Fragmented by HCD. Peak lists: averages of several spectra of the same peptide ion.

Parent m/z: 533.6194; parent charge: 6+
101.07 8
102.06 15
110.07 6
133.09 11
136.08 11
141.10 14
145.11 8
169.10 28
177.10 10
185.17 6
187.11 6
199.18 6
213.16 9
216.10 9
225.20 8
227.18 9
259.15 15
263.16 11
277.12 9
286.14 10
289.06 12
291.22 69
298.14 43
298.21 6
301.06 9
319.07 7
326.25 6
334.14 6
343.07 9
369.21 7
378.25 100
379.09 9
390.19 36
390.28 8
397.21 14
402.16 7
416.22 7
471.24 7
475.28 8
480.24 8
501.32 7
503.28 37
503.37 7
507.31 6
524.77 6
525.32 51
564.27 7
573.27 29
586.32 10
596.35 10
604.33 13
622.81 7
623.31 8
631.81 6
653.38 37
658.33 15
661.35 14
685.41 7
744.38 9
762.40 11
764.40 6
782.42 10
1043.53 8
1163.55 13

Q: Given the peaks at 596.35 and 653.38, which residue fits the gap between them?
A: A gap of 57.03 fits glycine (G), residue mass 57.02.

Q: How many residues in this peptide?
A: It contains 29 residues.

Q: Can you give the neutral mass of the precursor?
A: 3195.673 Da; that is (m/z − 1.00728) times 6.

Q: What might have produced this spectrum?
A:
1. [iTRAQ4plex]-NMITGTSQADVALLVVPAEVGGFEGAFSK[iTRAQ4plex] 99%

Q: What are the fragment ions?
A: 291.22 (y1), 378.25 (y2), 525.32 (y3), 263.16 (y3(2+)), 596.35 (y4), 653.38 (y5), 782.42 (y6), 1043.53 (y9), 259.15 (b1), 390.19 (b2), 503.28 (b3), 604.33 (b4), 661.35 (b5), 762.40 (b6), 1163.55 (b10), 507.31 (y3-H2O), 764.40 (y6-H2O), 586.32 (b4-H2O), 744.38 (b6-H2O), 475.28 (a3), 141.10 (PA-CO internal), 169.10 (PA internal), 185.17 (LV-CO internal), 199.18 (LL-CO internal), 213.16 (LV internal), 216.10 (SQ internal), 227.18 (LL internal), 277.12 (FE internal), 286.14 (ADV internal), 298.14 (PAE internal), 298.21 (ALL internal), 326.25 (LLV internal), 334.14 (GFE internal), 397.21 (VPAE internal), 402.16 (SQAD internal), 101.07 (imm Q), 102.06 (imm E), 145.11 (tag ion)

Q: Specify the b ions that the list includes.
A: b1, b2, b3, b4, b5, b6 and b10.

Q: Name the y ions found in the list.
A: y1, y2, y3, y4, y5, y6 and y9.

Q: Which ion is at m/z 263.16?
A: You are looking at y3(2+) at m/z 263.16, which corresponds to the last 3 residues (FSK), charge 2+.